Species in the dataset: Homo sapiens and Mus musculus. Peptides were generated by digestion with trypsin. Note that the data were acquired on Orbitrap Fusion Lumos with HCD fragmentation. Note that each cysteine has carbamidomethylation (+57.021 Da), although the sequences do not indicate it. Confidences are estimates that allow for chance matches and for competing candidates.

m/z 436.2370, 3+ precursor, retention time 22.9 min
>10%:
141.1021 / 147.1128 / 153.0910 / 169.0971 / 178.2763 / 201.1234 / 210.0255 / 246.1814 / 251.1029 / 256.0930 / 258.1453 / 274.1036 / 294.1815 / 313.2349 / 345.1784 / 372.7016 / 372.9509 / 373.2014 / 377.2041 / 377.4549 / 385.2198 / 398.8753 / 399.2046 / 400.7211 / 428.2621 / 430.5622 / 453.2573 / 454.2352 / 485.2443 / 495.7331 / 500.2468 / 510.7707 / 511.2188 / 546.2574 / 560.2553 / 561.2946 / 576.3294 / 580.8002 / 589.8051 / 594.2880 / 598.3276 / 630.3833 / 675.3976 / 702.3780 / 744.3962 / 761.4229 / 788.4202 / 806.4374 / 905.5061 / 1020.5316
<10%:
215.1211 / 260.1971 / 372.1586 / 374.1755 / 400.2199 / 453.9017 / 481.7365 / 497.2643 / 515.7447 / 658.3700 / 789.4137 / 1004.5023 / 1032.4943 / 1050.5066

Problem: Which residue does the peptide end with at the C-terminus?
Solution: Lysine, symbol K.

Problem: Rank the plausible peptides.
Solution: KGTDVMVRCLK
Estimated probability: 0.99

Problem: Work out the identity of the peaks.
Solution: 147.1128 [y1] | 260.1971 [y2] | 576.3294 [y4] | 675.3976 [y5] | 806.4374 [y6] | 905.5061 [y7] | 453.2573 [y7 2+] | 1020.5316 [y8] | 510.7707 [y8 2+] | 561.2946 [y9 2+] | 589.8051 [y10 2+] | 580.8002 [b10 2+] | 658.3700 [y5-NH3] | 789.4137 [y6-NH3] | 169.0971 [b2-NH3] | 515.7447 [b9-NH3 2+] | 430.5622 [parent-NH3 3+] | 256.0930 [internal-GTD-H2O] | 274.1036 [internal-GTD]

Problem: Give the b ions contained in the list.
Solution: b10.